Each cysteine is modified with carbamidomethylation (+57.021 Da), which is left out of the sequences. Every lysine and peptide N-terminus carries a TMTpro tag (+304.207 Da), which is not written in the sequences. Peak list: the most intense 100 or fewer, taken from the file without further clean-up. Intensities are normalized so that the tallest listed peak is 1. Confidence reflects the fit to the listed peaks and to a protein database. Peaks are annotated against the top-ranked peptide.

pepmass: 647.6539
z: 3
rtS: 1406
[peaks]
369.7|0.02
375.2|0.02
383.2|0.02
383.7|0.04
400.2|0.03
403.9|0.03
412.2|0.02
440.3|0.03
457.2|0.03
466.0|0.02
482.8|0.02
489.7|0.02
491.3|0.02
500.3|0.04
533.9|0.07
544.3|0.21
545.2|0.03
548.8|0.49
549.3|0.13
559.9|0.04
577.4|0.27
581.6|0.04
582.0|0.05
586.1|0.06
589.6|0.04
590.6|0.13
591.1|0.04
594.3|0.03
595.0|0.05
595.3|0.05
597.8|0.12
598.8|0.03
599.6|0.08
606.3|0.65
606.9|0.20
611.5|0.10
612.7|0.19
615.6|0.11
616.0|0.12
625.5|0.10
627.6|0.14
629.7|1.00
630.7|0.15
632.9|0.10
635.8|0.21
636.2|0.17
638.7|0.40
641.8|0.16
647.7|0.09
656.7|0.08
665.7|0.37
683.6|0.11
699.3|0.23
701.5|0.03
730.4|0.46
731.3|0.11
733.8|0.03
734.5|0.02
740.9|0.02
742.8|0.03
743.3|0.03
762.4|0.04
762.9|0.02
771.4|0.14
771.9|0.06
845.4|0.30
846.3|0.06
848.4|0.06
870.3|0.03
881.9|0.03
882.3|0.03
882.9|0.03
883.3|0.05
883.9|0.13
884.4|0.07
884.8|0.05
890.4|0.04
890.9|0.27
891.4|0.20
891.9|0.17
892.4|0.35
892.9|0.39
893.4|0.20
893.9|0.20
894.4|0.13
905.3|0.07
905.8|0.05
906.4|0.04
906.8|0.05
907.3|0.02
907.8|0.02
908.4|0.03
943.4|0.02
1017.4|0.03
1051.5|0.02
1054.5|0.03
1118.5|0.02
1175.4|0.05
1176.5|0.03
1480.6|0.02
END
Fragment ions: y(4) at 400.2; y(5)-17 at 440.3; y(5) at 457.2; y(6) at 544.3; y(6) iso1 at 545.2; b(8)^2+ at 548.8; y(12)^2+ at 559.9; b(9)-17^2+ or b(9)-18^2+ at 597.8; b(9)^2+ at 606.3; b(3)-18 at 611.5; b(3) at 629.7; b(3) iso1 at 630.7; p-18^3+ at 641.8; y(14)^2+ at 656.7; b(11)^2+ at 699.3; y(8) at 730.4; y(8) iso1 at 731.3; y(16)^2+ at 740.9; b(13)^2+ at 771.4; y(9) at 845.4; y(9) iso1 at 846.3; b(16)^2+ at 883.9; y(11) at 1017.4; y(12) at 1118.5; y(13) at 1175.4; y(13) iso1 at 1176.5; y(16) at 1480.6
Plausible peptides:
1) RPAHGTGDDGESGPGAR [secure]
Precursor error: -1.1 ppm

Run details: Sample: Streptomyces formicae. Recorded for this sample: material: whole-cell biomass; medium: SFM agar; time: 5 days growth. Proteins were proteolysed with trypsin. Instrument: Orbitrap Eclipse, CID. Fragment tolerance: 0.5 m/z.